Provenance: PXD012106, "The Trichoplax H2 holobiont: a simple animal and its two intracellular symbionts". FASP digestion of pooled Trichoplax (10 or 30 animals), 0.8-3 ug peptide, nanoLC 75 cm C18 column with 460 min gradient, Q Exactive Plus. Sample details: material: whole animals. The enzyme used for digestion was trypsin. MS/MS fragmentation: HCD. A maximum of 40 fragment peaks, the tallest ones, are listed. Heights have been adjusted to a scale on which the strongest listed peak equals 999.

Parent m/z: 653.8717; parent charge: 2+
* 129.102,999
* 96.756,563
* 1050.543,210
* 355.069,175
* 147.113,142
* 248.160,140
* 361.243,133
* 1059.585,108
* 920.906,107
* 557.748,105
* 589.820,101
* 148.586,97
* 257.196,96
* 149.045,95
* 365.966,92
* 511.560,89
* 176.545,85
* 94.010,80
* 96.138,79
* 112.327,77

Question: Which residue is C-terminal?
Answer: The residue is lysine (K).

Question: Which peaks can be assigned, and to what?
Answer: 147.113: y1 +K | 248.160: y2 +T | 361.243: y3 +L | 1050.543: y9 | 589.820: y10^2 +K | 257.196: b2 +KK | 1059.585: b9 | 129.102: y1-H2O

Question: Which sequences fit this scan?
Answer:
* KKYDNPTVLTK	0.99

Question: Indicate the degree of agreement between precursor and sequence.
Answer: Calculation gives m/z 653.8719, hence an error of -0.3 ppm.

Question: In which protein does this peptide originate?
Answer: Uncharacterized protein (TRIADDRAFT_25019, B3RXU7, Trichoplax adhaerens), residues 730 to 740.

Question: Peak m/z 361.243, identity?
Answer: The annotation at m/z 361.243 is y3, which stands for the last 3 residues (LTK), charge 1+.

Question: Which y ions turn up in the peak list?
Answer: y1, y2, y3, y9 and y10.